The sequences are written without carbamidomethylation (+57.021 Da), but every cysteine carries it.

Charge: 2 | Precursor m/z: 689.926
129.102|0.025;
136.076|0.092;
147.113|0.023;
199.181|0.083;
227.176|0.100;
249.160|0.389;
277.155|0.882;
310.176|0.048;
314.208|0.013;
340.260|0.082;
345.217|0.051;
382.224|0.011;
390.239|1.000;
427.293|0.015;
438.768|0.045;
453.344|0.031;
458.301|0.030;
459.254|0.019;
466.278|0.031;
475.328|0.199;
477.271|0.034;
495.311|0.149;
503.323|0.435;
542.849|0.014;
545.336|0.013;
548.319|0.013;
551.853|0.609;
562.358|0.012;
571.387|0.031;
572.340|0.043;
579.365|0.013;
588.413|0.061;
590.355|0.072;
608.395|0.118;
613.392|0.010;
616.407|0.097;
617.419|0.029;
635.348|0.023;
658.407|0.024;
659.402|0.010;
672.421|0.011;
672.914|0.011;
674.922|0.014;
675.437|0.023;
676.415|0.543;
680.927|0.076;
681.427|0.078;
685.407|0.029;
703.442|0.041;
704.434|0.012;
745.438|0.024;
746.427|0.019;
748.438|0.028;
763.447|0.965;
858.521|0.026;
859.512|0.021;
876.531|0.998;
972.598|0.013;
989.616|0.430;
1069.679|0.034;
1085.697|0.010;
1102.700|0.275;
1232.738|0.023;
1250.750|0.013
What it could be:
1) YLLILSPLRYK (prob. 99%)
Backbone bonds with an ion: 10 of 10
Order not shown by the fragments: none
What each peak is: 129.102 (y1-H2O) | 136.076 (imm(Y)) | 147.113 (y1) | 199.181 (internal-LL-CO) | 227.176 (internal-LL) | 249.160 (a2) | 277.155 (b2) | 310.176 (y2) | 314.208 (internal-ILS) | 340.260 (internal-LLI) | 382.224 (y6++) | 390.239 (b3) | 427.293 (internal-LILS) | 438.768 (y7++) | 453.344 (internal-LLIL) | 466.278 (y3) | 475.328 (a4) | 495.311 (y8++) | 503.323 (b4) | 542.849 (y9-H2O++) | 551.853 (y9++) | 579.365 (y4) | 588.413 (a5) | 608.395 (y10++) | 616.407 (b5) | 676.415 (y5) | 680.927 (p-H2O++) | 681.427 (p-H2O++ M+1) | 703.442 (b6) | 745.438 (y6-H2O) | 746.427 (y6-NH3) | 763.447 (y6) | 858.521 (y7-H2O) | 859.512 (y7-NH3) | 876.531 (y7) | 989.616 (y8) | 1069.679 (b9) | 1102.700 (y9) | 1232.738 (b10)

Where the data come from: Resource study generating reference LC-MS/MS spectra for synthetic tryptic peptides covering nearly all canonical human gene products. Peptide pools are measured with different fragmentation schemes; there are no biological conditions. The sample: run type: standard. Fragmentation type: HCD. Material: synthetic peptides.